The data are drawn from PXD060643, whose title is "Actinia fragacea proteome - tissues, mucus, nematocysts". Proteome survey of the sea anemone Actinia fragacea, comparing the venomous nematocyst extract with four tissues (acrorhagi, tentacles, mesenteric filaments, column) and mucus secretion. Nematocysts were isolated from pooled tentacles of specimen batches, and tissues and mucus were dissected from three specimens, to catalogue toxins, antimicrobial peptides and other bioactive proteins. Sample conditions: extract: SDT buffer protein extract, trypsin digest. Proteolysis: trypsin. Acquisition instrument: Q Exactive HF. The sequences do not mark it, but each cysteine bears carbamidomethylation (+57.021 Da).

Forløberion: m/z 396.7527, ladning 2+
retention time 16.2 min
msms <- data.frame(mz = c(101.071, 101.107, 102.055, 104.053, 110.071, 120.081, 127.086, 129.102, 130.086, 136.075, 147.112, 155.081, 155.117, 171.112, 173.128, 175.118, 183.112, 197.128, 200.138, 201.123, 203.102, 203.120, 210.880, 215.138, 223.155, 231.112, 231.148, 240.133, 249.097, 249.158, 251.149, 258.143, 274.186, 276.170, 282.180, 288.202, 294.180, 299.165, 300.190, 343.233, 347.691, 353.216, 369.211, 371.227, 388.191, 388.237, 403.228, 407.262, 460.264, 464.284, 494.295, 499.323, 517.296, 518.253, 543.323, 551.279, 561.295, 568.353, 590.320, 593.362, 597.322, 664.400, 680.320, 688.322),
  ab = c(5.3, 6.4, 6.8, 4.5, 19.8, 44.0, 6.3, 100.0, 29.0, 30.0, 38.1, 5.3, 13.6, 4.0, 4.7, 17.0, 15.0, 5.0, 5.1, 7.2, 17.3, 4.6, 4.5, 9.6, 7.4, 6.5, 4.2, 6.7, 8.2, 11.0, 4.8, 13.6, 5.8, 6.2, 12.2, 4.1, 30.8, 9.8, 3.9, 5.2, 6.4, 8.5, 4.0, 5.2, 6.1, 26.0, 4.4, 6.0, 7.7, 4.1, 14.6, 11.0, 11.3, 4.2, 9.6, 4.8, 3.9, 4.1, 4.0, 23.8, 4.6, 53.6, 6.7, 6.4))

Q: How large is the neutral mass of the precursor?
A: Evaluating 2 × (m/z − 1.00728) gives 791.491 Da.

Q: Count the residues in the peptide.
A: Length: 7 residues.

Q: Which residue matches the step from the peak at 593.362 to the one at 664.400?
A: The spacing comes out at 71.038. That corresponds to alanine (A), residue mass 71.037.

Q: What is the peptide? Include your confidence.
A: KAVYLAK [0.95]

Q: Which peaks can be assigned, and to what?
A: 129.102 = y1-H2O, 664.400 = y6, 147.112 = y1, 136.075 = imm(Y), 130.086 = y1-NH3, 388.237 = precursor-NH3++, 593.362 = y5, 183.112 = b2-NH3, 494.295 = y4, 282.180 = b3-NH3, 201.123 = y2-NH3, 101.107 = a1, 200.138 = b2

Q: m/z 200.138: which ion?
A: The ion at m/z 200.138 is b2, corresponding to the first 2 residues (KA), charge 1+.

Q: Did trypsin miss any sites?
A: Total missed: 1 (after K1).